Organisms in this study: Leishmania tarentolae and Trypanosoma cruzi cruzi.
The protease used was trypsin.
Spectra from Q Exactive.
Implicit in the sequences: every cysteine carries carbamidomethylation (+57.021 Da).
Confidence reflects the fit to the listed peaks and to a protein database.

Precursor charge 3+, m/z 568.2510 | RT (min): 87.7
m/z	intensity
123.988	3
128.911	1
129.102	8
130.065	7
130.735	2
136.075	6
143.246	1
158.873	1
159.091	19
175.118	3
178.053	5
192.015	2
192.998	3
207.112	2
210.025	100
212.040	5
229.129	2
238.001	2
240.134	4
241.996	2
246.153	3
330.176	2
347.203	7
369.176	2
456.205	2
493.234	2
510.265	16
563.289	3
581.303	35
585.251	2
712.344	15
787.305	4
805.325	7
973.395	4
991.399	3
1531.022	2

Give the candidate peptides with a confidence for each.
EKESESDWMAYTAR - 0.99

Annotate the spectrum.
175.118 -> y1; 246.153 -> y2; 347.203 -> y3; 510.265 -> y4; 581.303 -> y5; 712.344 -> y6; 805.325 -> b7; 991.399 -> b8; 229.129 -> y2-NH3; 330.176 -> y3-NH3; 493.234 -> y4-NH3; 563.289 -> y5-H2O; 240.134 -> b2-H2O; 369.176 -> b3-H2O; 456.205 -> b4-H2O; 585.251 -> b5-H2O; 787.305 -> b7-H2O; 973.395 -> b8-H2O; 136.075 -> Imm-Y; 159.091 -> Imm-W

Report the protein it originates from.
LysM domain-containing protein (C4B63_188g53, A0A2V2UPC4, Trypanosoma cruzi), residues 724 to 737; number of other genes with the same peptide: 3.

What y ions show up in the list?
y1, y2, y3, y4, y5 and y6.